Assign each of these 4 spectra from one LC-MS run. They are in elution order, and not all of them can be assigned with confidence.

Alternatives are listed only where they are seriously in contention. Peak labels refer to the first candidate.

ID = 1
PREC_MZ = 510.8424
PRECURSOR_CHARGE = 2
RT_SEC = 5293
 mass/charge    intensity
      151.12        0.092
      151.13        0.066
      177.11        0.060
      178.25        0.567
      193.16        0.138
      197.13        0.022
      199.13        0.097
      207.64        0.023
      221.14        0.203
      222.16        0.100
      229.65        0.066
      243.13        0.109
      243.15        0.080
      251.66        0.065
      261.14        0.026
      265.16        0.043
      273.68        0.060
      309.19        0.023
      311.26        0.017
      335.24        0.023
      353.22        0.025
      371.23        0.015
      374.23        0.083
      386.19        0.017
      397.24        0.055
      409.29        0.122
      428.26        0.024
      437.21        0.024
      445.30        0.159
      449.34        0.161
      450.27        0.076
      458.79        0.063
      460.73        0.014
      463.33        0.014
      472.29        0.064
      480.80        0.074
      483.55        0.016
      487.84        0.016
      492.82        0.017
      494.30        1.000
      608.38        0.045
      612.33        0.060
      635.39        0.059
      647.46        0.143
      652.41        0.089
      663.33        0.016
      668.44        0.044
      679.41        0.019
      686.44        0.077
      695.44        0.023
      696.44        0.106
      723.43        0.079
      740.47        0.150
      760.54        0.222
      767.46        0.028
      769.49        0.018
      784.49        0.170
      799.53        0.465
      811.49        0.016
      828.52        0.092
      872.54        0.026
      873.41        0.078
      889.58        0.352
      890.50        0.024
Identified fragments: none made
Matches: no peptide assigned

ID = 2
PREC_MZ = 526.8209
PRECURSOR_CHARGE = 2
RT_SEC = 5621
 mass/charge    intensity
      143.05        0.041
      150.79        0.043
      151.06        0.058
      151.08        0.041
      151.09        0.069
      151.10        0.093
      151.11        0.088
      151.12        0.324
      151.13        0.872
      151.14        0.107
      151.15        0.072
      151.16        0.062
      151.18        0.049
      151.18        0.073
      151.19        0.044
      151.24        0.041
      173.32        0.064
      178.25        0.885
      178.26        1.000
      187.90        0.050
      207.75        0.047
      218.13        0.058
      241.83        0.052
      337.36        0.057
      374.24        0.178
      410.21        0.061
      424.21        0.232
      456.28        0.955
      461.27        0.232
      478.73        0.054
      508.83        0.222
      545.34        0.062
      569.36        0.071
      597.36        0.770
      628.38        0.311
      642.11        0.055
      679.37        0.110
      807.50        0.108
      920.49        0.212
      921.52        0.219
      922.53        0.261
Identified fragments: none made
Matches: no reliable match

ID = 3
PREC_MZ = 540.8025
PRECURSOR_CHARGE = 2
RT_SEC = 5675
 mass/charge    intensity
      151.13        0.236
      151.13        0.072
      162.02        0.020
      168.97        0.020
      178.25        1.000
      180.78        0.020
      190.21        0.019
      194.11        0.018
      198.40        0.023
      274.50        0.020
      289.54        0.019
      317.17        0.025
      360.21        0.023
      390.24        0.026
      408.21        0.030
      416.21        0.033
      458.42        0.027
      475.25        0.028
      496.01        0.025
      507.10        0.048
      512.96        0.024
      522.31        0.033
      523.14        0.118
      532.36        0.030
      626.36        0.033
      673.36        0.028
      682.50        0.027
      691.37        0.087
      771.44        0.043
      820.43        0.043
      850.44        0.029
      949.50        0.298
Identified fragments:
y3: 360.21
y6: 691.37
b3: 390.24
b7: 850.44
b8: 949.50
y6-H2O: 673.36
Matches:
#1 YILPFSEVL	likely, 80%

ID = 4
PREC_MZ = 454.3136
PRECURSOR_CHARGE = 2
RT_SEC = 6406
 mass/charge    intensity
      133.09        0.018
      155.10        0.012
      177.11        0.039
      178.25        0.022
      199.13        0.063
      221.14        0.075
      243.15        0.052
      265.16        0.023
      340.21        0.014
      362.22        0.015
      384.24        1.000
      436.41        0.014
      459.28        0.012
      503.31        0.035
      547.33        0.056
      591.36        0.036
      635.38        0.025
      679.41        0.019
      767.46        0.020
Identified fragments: none made
Matches: not identified

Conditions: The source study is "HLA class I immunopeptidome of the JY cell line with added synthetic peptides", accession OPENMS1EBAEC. Material from Homo sapiens was analysed. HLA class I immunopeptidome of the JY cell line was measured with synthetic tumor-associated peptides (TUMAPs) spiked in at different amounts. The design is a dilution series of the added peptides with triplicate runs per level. Conditions of this sample: strain: JY cell line. No protease step here; the peptides were measured undigested. Ion dissociation was performed by CID.